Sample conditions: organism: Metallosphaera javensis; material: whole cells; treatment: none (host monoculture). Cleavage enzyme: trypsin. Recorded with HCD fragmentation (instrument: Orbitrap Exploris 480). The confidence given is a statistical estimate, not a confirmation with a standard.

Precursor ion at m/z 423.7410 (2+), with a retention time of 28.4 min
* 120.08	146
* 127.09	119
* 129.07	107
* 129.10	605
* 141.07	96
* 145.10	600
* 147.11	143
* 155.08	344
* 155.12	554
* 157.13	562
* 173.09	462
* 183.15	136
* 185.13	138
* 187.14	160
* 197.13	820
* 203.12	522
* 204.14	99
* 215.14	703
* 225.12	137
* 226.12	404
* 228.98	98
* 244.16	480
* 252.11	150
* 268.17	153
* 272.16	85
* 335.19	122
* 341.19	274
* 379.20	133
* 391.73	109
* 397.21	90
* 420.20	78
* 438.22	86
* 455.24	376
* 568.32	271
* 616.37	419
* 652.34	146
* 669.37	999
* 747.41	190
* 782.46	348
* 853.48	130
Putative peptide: VMSIATPK
Assignment confidence: 0.99
Mods: none; Monoisotopic mass: 845.4681 Da; Precursor mass error: -0.7 ppm; Backbone bonds with an ion: 4 of 7; Residues the ladder does not order: S3-T6
Assignments: 147.11 is y_1, 244.16 is y_2, 616.37 is y_6, 747.41 is y_7, 129.10 is y_1-H2O, 203.12 is a_2